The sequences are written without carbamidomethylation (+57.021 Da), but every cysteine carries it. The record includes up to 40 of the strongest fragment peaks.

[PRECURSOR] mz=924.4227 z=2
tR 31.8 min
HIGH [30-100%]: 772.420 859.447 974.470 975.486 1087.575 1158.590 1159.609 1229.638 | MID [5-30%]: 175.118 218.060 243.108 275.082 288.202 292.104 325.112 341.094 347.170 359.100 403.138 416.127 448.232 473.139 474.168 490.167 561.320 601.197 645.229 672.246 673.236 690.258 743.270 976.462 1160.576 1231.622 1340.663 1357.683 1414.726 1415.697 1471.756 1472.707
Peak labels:
y1 175.118
y2 288.202
y3 448.232
y4 561.320
y6 772.420
y7 859.447
y8 974.470
y9 1087.575
y10 1158.590
y11 1229.638
y12 1357.683
y13 1414.726
y14 1471.756
b7 690.258
y12-17 1340.663
b3-18 359.100
b4-18 416.127
b5-18 473.139
b6-18 601.197
b7-18 672.246
b7-17 673.236
b8-18 743.270
internal CG 218.060
internal GGQ 243.108
internal CGG 275.082
internal CGGQ 403.138
Potential peptides: {"ESCGGQAAIDSPNLCLR": "very high, 99%"}
Modified residues: only the fixed ones | Molecular formula: C73H122N24O28S2 | Monoisotopic mass: 1846.8302 Da | Bonds covered: 13 of 16 | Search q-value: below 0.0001 | Taxon: Homo sapiens | Observed mass: 1846.831 Da | Stretches of unproven order: E1-C3, P12-N13

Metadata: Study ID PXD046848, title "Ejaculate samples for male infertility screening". Sample origin: Homo sapiens. Sample conditions: material: spermatozoa; clinical group: healthy normozoospermic fertile. Protease: trypsin. Instrument for these spectra: Q Exactive HF.